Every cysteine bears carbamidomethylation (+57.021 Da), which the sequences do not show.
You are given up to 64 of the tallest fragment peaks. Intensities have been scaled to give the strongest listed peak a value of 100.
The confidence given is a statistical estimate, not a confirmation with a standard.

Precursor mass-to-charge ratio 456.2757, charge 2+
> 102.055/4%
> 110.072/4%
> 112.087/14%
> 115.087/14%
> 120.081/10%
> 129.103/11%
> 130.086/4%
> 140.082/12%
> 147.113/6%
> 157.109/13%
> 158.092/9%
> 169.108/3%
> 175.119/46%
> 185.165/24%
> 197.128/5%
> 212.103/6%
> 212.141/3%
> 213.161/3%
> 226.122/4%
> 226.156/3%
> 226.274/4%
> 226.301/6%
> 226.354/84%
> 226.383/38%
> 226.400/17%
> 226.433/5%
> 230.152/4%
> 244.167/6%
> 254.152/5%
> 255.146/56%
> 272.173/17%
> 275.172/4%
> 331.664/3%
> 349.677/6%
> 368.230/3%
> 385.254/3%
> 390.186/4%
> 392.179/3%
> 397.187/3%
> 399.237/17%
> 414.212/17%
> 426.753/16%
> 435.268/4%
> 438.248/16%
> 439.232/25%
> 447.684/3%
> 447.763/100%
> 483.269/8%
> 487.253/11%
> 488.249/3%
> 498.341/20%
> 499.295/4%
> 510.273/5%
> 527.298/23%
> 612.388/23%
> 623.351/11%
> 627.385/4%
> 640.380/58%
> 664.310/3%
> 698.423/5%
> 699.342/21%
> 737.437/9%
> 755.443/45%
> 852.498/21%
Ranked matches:
#1 RGAEILPR [high, 99%]
Molecular formula: C39H70N14O11
Error: +2.2 ppm
Explained intensity: 52%
Protein: Unconventional myosin-VI (MYO6, Q9UM54)
Measured neutral mass: 910.537 Da
What each peak is:
102.055,immonium E
112.087,immonium R-NH3
157.109,y_1-H2O
158.092,y_1-NH3
175.119,y_1
255.146,y_2-NH3
272.173,y_2
368.230,y_3-NH3
385.254,y_3
397.187,b_4-NH3
414.212,b_4
447.763,parent-NH3++
498.341,y_4
510.273,b_5-NH3
527.298,b_5
612.388,a_6
623.351,b_6-NH3
627.385,y_5
640.380,b_6
698.423,y_6
737.437,b_7
755.443,y_7

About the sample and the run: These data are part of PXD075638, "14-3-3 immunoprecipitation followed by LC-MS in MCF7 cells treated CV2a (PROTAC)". The analysed material came from Homo sapiens. Digestion protease: trypsin. Instrument = Orbitrap Exploris 480; fragmentation = HCD.